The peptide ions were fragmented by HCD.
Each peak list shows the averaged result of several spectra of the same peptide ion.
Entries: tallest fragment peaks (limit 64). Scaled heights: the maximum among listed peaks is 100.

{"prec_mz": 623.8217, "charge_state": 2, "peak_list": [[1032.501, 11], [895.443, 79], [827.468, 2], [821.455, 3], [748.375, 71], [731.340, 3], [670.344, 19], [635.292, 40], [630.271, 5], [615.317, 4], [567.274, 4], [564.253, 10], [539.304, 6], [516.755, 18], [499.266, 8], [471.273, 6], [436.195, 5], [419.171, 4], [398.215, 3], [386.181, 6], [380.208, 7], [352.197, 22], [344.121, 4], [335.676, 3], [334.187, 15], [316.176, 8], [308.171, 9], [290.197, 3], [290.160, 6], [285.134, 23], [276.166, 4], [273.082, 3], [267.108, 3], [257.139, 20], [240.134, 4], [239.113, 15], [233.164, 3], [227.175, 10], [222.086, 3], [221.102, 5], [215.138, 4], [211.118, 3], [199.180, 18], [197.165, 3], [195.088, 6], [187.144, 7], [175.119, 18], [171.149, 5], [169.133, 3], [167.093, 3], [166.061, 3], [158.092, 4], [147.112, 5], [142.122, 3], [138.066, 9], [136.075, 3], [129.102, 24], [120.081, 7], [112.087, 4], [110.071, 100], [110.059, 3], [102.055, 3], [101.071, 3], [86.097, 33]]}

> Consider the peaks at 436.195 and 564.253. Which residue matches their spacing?
The gap is 128.058, which matches glutamine (Q), residue mass 128.059.

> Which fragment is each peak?
110.07 = immonium H | 895.44 = y7 | 748.38 = y6 | 635.29 = y5 | 86.10 = immonium L/I | 285.13 = int. HF | 352.20 = b3 | 257.14 = int. HF-28 | 516.76 = y8^2 | 175.12 = y1 | 334.19 = b3-18 | 239.11 = int. TH | 1032.50 = y8 | 564.25 = y4 | 499.27 = b4 | 187.14 = a2 | 120.08 = immonium F | 471.27 = a4 | 386.18 = int. THF | 221.10 = int. TH-18 | 436.20 = y3 | 419.17 = y3-17 | 567.27 = y9^2 | 158.09 = y1-17 | 215.14 = b2 | 112.09 = immonium R-17 | 276.17 = y2 | 101.07 = immonium Q | 211.12 = int. TH-28 | 398.22 = int. HFL

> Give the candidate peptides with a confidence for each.
1. LTHFLAQC[Carbamidomethyl]TR, 99%

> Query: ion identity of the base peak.
That peak, m/z 110.071, is immonium H: the immonium ion of histidine.

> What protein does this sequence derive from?
FH1/FH2 domain-containing protein 1 (Fhod1, Q6P9Q4), residues 961 to 970.